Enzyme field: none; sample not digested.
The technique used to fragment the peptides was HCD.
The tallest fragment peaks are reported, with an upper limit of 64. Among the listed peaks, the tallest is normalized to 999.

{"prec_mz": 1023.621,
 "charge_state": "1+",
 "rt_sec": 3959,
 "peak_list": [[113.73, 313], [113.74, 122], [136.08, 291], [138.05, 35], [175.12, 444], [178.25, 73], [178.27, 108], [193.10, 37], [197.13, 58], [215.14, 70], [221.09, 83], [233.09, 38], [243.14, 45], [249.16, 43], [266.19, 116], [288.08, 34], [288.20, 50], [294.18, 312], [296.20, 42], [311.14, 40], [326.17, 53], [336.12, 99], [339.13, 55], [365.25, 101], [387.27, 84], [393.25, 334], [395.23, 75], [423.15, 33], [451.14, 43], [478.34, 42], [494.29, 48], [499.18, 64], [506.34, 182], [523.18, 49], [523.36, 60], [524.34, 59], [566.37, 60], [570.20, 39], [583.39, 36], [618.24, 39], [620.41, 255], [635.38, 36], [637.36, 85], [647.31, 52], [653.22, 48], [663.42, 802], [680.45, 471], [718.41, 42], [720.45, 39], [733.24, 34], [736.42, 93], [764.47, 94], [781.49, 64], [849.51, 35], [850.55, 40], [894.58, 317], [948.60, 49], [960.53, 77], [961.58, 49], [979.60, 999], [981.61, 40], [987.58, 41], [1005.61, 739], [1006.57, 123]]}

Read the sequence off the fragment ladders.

The precursor sits at m/z 1023.621 with charge 1+, so the neutral mass is 1022.614 Da.

Beginning at water plus a proton (19.018), read the y ions from the C-terminus:
y1 175.12: +156.10 = R
y2 288.20: +113.08 = L/I
y3 387.27: +99.07 = V
y5 583.39: +196.12 = tentatively P + V, order unknown
y6 680.45: +97.06 = P
y7 781.49: +101.04 = T
y8 894.58: +113.09 = L/I
From the final y ion to the whole peptide (MH+): 129.04 = E

Starting from a proton (1.007), the b series reads from the N-terminus:
b2 243.14: +242.13 = tentatively E + L/I, or K + N, order unknown
b? 637.36: +394.22 = a stretch of undetermined residues
b? 736.42: +99.06 = V
b? 849.51: +113.09 = L/I
The gap from the last b ion to the whole peptide (MH+, less water) is 156.10, which corresponds to R

Together the steps give ELTP[196.12]VLR, with each open stretch written as its mass. Each L may be isoleucine.

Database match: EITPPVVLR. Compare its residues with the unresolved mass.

196.12: PV, 196.121 by calculation
Peptide mass: 1022.612 Da (calculated).

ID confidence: 0.99
Interpreted peaks:
* 663.42 = y6-NH3
* 1005.61 = p-H2O
* 680.45 = y6
* 175.12 = y1
* 393.25 = internal PPVV
* 894.58 = y8
* 294.18 = internal PPV
* 506.34 = internal PPVVL
* 764.47 = y7-NH3
* 736.42 = b7
* 637.36 = b6
* 387.27 = y3
* 395.23 = internal TPPV
* 215.14 = a2
* 781.49 = y7
* 566.37 = y5-NH3
* 197.13 = internal PV
* 288.20 = y2
* 243.14 = b2
* 296.20 = internal PVV
* 718.41 = b7-H2O
* 583.39 = y5
* 849.51 = b8